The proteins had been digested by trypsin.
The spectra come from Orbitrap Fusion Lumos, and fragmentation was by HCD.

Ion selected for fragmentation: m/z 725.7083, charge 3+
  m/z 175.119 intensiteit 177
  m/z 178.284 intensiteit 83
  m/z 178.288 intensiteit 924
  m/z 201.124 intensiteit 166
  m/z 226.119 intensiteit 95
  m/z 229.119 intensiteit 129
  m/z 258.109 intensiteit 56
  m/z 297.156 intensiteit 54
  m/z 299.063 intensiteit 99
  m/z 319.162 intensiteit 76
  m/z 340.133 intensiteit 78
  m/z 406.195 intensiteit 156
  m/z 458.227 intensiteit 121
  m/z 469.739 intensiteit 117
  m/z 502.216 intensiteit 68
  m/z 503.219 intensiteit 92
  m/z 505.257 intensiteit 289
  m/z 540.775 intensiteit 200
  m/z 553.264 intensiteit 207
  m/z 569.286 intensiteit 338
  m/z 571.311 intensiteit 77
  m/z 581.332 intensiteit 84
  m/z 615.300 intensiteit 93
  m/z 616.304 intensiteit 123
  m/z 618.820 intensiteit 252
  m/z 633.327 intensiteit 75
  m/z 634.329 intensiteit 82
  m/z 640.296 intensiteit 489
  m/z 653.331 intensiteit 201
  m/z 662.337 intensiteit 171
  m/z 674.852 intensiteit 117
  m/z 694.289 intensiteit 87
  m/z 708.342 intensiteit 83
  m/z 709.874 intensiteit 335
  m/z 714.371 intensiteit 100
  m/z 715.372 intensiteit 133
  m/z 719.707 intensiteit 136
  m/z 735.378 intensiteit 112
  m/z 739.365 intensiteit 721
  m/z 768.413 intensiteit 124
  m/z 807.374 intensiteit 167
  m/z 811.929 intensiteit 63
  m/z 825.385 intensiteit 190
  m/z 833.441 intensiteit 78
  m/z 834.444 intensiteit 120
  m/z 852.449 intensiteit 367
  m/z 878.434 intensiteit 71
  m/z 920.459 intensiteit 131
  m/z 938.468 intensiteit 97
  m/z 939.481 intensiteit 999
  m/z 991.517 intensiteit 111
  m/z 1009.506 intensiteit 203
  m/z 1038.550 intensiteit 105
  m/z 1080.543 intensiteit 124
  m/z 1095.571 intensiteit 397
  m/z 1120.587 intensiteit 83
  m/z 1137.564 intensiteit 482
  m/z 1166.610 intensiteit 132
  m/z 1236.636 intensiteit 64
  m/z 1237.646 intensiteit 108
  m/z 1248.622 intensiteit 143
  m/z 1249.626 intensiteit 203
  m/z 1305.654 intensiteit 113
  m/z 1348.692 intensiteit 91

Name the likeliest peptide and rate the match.
#1 EPMPQELIAAGVSLVSFSGDK (prob. 0.98)

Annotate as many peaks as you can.
int. SL at 201.12, int. PQ at 226.12, int. QE at 258.11, y3 at 319.16, b3-H2O at 340.13, y4 at 406.20, y5 at 553.26, int. PQELI at 581.33, y6 at 640.30, b6-H2O at 694.29, precursor-H2O³⁺ at 719.71, y7 at 739.37, b7-H2O at 807.37, b7 at 825.39, y8-H2O at 834.44, y8 at 852.45, b8-H2O at 920.46, b8 at 938.47, y9 at 939.48, b9 at 1009.51, y10 at 1038.55, b10 at 1080.54, y11 at 1095.57, b11 at 1137.56, y12 at 1166.61, b12 at 1236.64, y13 at 1237.65, b13-H2O at 1305.65

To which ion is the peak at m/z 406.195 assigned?
m/z 406.195 = y4; the last 4 residues (SGDK), charge 1+.